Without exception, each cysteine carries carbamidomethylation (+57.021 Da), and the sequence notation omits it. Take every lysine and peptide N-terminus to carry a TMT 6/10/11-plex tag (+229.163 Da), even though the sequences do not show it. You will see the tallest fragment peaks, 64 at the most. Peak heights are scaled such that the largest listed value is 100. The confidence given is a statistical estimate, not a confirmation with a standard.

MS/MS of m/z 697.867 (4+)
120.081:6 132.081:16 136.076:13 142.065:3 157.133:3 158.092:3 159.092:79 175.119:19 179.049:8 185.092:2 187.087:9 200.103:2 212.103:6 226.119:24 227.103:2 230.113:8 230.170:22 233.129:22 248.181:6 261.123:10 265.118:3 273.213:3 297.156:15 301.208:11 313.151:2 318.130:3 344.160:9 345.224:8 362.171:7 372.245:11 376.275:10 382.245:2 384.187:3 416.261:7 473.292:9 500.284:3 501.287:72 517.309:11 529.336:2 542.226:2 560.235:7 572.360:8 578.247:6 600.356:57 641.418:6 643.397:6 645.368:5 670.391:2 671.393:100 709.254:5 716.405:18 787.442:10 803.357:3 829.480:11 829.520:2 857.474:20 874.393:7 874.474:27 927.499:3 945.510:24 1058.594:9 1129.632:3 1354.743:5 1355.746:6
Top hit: AAEVAWPYTESPQALASAAQTAGLR [99%]
Modifications: only the fixed ones; Formula: C121[13C]4H195N32[15N]O39; Theoretical neutral mass: 2787.4394 Da; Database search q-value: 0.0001; Protein: Putative hydroxypyruvate isomerase (Hyi, Q8R1F5); Position in protein: 34-58; Taxon: Mus musculus; Observed mass: 2787.439 Da
Fragment assignments: immonium Y at 136.08 | y1-17 at 158.09 | immonium W at 159.09 | y1 at 175.12 | internal-SP at 185.09 | internal-QA at 200.10 | internal-QT-18 at 212.10 | internal-PQ at 226.12 | internal-QT at 230.11 | cleaved tag at 230.17 | internal-PY-28 at 233.13 | internal-PY at 261.12 | internal-YT at 265.12 | a1 at 273.21 | internal-PQA at 297.16 | b1 at 301.21 | internal-SPQ at 313.15 | internal-TES at 318.13 | internal-PYT-18 at 344.16 | y3 at 345.22 | internal-PYT at 362.17 | b2 at 372.25 | internal-SPQA at 384.19 | y4 at 416.26 | a3 at 473.29 | y5-17 at 500.28 | b3 at 501.29 | y5 at 517.31 | a4 at 572.36 | internal-PYTES at 578.25 | b4 at 600.36 | a5 at 643.40 | y6 at 645.37 | b5 at 671.39 | y7 at 716.41 | y8 at 787.44 | a6 at 829.48 | b6 at 857.47 | y9 at 874.47 | y10-18 at 927.50 | y10 at 945.51 | y11 at 1058.59 | y12 at 1129.63 | y14 at 1354.74 | y14 M+1 at 1355.75

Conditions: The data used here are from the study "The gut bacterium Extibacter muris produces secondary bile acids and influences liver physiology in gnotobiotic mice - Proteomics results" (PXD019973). Sample source (organism): Mus musculus. The sample: material: liver. Proteins were subjected to digestion with trypsin. The mass spectrometer was Q Exactive HF.